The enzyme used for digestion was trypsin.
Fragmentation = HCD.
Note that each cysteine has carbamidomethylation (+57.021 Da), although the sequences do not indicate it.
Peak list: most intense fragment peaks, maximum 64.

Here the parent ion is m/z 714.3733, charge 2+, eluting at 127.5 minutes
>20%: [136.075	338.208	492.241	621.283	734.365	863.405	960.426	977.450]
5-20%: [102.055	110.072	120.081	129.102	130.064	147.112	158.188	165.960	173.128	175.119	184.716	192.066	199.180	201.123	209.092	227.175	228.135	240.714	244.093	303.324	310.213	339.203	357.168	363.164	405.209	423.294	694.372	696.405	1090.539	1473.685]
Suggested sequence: [-17.0265]-QLLINELESTER, 0.99
Modified residues: cyclisation to pyroglutamate on the N-terminus; Formula: C61H102N16O23; Theoretical neutral mass: 1426.7304 Da; Precursor error: +1.2 ppm; Matched intensity: 67%; Bonds covered: 8 of 11; Neutral mass: 1426.732 Da
Fragment annotation:
977.450,y8
621.283,y5
734.365,y6
863.405,y7
492.241,y4
960.426,y8-NH3
338.208,b3
199.180,LL-CO internal
244.093,NE internal
175.119,y1
694.372,b6
228.135,IN internal
1090.539,y9
310.213,a3
405.209,y3
102.055,imm E
227.175,LL internal